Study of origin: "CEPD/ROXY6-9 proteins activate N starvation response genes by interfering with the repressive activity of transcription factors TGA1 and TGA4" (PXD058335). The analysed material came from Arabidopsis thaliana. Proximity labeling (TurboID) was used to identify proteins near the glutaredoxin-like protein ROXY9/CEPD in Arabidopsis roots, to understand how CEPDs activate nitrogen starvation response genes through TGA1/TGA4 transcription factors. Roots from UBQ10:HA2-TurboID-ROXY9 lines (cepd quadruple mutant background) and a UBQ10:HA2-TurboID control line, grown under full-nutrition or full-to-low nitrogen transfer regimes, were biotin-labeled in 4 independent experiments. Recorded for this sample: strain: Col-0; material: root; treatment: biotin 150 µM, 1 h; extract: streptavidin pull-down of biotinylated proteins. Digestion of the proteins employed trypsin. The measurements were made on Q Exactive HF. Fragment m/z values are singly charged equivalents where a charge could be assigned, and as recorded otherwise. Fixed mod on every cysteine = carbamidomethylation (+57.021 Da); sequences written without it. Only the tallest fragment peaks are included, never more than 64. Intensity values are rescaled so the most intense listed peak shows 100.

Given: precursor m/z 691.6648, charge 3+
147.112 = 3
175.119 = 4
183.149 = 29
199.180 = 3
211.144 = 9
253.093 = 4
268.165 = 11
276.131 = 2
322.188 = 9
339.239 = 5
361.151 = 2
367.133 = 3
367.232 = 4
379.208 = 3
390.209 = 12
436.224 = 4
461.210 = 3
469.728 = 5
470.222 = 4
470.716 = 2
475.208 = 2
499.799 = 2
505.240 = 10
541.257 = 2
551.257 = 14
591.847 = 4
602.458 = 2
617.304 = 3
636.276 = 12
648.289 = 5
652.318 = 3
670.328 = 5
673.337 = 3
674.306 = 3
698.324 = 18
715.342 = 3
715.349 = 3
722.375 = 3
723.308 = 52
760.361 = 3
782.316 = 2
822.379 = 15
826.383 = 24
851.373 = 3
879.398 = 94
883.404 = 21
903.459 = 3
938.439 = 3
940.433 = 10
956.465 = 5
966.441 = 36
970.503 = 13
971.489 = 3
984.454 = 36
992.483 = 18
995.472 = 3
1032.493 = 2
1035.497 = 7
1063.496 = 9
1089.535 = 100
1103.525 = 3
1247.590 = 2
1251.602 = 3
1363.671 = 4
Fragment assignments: y1 +R = 175.12, y3 +NT = 390.21, y4 +D = 505.24, y5 +M = 636.28, y6 +S = 723.31, y7 +V = 822.38, y8 +G = 879.40, y9 +I = 992.48, y10 +P = 1089.54, b3 +AIH = 322.19, b4 +G = 379.21, b6 +GN(deam) = 551.26, b6²⁺ = 276.13, b7 +F = 698.32, b8 +Q = 826.38, b9 +G = 883.40, b10 +T = 984.45, b11²⁺ +P = 541.26, b13 +IG = 1251.60, b10-H2O = 966.44, b11-H2O = 1063.50, b13-H2O²⁺ = 617.30, a7 = 670.33, int(PI-CO) = 183.15, int(PI) = 211.14, int(PIG) = 268.17, int(HGGN(deam)) = 367.13, int(PIGV) = 367.23
Peptide candidates:
#1 AIHGGN(deam)FQGTPIGVSMDNTR (confidence 98%)
Mods: deamidation on N6
Formula: C87H137N27O30S
Calculated mass: 2071.9745 Da
Mass error: -0.9 ppm
Intensity explained: 81%
Bonds covered: 15 of 19
Order not fixed by the main ion series: A1-H3, G5-N6, N18-T19